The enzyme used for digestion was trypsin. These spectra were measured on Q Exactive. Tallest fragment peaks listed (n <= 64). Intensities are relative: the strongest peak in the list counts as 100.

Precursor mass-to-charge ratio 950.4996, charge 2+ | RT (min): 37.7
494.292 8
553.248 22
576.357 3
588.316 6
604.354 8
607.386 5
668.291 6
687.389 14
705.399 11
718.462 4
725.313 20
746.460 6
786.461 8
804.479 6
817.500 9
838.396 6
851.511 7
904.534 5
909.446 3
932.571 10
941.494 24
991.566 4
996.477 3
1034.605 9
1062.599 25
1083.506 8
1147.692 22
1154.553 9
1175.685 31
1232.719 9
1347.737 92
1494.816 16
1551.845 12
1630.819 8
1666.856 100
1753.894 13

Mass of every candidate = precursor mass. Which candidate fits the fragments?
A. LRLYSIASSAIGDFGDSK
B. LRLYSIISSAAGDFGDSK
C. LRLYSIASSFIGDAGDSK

Candidate A. Compare the matched b and y ions: 20 for A, 12 for B and 13 for C.

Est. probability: 99%
Ions assigned:
b16	1666.856
b13	1347.737
b11	1175.685
b10	1062.599
prec-H2O++	941.494
a11	1147.692
y7	725.313
b14	1494.816
b17	1753.894
b15	1551.845
b12	1232.719
y12	1154.553
a10	1034.605
b7	817.500
y11	1083.506
y16	1630.819
b6	746.460
y6	668.291
y8	838.396
b8	904.534
b9	991.566
y9	909.446
y10	996.477